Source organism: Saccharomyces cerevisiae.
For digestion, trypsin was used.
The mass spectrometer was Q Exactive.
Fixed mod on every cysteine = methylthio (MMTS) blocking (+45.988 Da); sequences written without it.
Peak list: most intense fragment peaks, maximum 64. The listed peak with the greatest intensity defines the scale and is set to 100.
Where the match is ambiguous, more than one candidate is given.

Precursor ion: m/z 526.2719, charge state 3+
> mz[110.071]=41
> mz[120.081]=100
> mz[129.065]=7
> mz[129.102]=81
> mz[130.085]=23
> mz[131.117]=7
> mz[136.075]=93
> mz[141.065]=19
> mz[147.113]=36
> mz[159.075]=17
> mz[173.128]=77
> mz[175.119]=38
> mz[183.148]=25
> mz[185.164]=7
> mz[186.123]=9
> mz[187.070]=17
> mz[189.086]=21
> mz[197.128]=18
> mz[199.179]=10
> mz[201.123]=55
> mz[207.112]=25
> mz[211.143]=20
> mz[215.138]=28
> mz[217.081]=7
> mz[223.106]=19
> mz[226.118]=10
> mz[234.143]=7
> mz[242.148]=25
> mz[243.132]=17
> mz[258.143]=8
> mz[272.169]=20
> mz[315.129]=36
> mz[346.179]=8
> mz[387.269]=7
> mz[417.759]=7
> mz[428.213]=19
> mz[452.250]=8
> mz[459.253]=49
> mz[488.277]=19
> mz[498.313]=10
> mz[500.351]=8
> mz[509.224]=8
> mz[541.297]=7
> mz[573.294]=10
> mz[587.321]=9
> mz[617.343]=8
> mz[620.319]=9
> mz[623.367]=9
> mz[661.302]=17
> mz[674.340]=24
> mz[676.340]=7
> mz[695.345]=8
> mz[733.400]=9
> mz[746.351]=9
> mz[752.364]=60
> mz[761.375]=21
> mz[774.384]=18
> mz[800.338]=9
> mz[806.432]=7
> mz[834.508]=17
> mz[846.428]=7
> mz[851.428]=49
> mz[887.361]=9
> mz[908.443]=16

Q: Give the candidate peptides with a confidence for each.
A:
1. ADQILQFSTNPQSK - 99%

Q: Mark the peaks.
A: imm. F = 120.081, y1-18 = 129.102, y1-17 = 130.085, y1 = 147.113, a2 = 159.075, b2 = 187.070, y2 = 234.143, b3 = 315.129, b4 = 428.213, y4 = 459.253, b5 = 541.297, y5 = 573.294, y6 = 674.340, y7 = 761.375, y8 = 908.443

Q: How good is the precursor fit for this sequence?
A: +2.9 ppm, based on a calculated m/z of 526.2704.

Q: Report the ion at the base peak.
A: m/z 120.081 is due to imm. F, that is, the immonium ion of phenylalanine.

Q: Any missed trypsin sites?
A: Missed sites: 0.